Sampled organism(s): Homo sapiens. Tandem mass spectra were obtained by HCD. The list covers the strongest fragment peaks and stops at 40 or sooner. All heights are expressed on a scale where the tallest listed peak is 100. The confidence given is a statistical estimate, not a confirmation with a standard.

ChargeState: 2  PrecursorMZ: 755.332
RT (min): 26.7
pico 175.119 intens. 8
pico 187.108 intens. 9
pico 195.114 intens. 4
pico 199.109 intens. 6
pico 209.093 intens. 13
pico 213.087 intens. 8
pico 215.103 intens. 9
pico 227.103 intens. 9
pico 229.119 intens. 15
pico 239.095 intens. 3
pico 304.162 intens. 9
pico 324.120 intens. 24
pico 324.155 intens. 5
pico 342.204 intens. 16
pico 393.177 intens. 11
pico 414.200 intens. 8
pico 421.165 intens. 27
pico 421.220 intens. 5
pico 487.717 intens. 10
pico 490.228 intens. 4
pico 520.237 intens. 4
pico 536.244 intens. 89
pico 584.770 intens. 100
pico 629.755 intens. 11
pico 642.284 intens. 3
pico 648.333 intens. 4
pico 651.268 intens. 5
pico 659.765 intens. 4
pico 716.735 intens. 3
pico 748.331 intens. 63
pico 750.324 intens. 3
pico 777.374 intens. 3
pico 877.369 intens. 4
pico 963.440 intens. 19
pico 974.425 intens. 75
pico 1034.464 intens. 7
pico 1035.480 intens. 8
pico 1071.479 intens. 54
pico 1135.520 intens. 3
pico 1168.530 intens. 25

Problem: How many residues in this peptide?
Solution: 13 residues.

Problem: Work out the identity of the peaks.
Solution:
ion	m/z
y1	175.12
y2	304.16
y4	520.24
y6	748.33
y7	877.37
y8	974.43
y8++	487.72
y9	1071.48
y10	1168.53
y10++	584.77
y11++	642.28
b2	227.10
b2-H2O	209.09
b3-H2O	324.12
a2	199.11
internal PP	195.11
internal PD	213.09
internal PPE	324.16

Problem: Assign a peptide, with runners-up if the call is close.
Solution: EPDPPPEPMSEER
Confidence in the match: high

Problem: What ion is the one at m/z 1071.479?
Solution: The peak at m/z 1071.479 is the ion y9, which here means the last 9 residues (PPEPMSEER), charge 1+.

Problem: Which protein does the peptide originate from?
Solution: Hsp70-binding protein 1 (HSPBP1, Q9NZL4), residues 59 to 71.

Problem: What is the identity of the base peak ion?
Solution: The ion at m/z 584.770 is y10++, corresponding to the last 10 residues (PPPEPMSEER), charge 2+.